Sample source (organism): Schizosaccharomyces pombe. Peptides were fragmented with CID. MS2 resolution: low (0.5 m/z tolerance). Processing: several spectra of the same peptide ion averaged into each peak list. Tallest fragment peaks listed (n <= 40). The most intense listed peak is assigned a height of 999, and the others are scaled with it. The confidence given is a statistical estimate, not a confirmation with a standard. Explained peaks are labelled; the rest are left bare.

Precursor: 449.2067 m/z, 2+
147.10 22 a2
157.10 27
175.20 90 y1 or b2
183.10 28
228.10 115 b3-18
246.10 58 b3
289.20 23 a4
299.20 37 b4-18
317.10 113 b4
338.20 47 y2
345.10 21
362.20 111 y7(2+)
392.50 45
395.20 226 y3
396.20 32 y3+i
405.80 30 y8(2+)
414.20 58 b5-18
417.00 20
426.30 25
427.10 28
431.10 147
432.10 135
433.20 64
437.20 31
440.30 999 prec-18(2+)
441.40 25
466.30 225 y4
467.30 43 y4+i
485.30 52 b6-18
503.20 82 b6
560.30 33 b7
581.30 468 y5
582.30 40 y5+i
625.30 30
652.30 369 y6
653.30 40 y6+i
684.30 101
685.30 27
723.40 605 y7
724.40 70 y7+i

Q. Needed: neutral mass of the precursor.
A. The expression (m/z − 1.00728) × 2 evaluates to 896.399 Da.

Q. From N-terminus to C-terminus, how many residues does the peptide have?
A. It has 9 residues.

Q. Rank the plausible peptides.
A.
  SSAADAGYR (confidence 0.99)

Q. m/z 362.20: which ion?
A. The annotation at m/z 362.20 is y7(2+), which stands for the last 7 residues (AADAGYR), charge 2+.

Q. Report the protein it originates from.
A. Small ribosomal subunit protein eS10B (rps1002, O13614), residues 111 to 119.

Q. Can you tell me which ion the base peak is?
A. Assignment for m/z 440.30: prec-18(2+), i.e. the whole peptide after loss of water.